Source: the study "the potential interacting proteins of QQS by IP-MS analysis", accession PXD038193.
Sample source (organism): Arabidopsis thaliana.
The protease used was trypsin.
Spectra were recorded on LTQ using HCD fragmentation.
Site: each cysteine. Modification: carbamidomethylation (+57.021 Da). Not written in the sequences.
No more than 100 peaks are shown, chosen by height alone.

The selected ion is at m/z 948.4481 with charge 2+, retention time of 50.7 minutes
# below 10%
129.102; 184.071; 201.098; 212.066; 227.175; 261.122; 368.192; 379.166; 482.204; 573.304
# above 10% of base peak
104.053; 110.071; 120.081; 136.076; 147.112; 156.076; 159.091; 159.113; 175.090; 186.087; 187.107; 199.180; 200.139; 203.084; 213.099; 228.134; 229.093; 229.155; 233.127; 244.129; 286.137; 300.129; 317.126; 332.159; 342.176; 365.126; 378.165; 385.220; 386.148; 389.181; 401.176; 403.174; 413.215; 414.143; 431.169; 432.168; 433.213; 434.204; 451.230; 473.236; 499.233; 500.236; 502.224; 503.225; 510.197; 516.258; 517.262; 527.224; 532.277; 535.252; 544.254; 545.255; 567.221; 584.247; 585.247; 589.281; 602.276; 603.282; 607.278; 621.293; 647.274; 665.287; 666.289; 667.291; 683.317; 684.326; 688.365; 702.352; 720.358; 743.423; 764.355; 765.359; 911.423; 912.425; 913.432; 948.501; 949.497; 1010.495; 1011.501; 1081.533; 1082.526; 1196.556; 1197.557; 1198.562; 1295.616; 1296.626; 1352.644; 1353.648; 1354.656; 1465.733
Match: MANNLGVDAVFVYTTSGH
How sure: 99%
Alternative assignments: none
PTMs: none; Molecular formula: C83H126N22O27S; Calculated monoisotopic mass: 1894.8883 Da; Mass error: -3.5 ppm; Intensity explained: 69%; Cleavages seen: 16 of 17; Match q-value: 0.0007; Measured neutral mass: 1894.882 Da; Stretches of unproven order: M1-A2
Annotation:
104.05 Imm-M
110.07 Imm-H
120.08 Imm-F
136.08 Imm-Y
156.08 y1
175.09 a2
186.09 int AN
200.14 int NL-CO
201.10 int NN-CO
203.08 b2
213.10 y2
228.13 int NL
229.09 int NN
286.14 int VDA
300.13 y3
317.13 b3
342.18 int NNL
401.18 y4
403.17 a4
413.22 int ANNL
414.14 b4-NH3
431.17 b4
502.22 y5
503.23 y5 iso1
516.26 a5
517.26 a5 iso1
527.22 b5-NH3
544.25 b5
545.26 b5 iso1
584.25 b6-NH3
585.25 b6-NH3 iso1
647.27 y6-H2O
665.29 y6
666.29 y6 iso1
667.29 y6 iso2
683.32 b7-NH3
684.33 b7-NH3 iso1
764.36 y7
765.36 y7 iso1
911.42 y8
912.43 y8 iso1
913.43 y8 iso2
1010.50 y9
1011.50 y9 iso1
1081.53 y10
1196.56 y11
1197.56 y11 iso1
1198.56 y11 iso2
1295.62 y12
1296.63 y12 iso1
1352.64 y13
1353.65 y13 iso1
1354.66 y13 iso2
1465.73 y14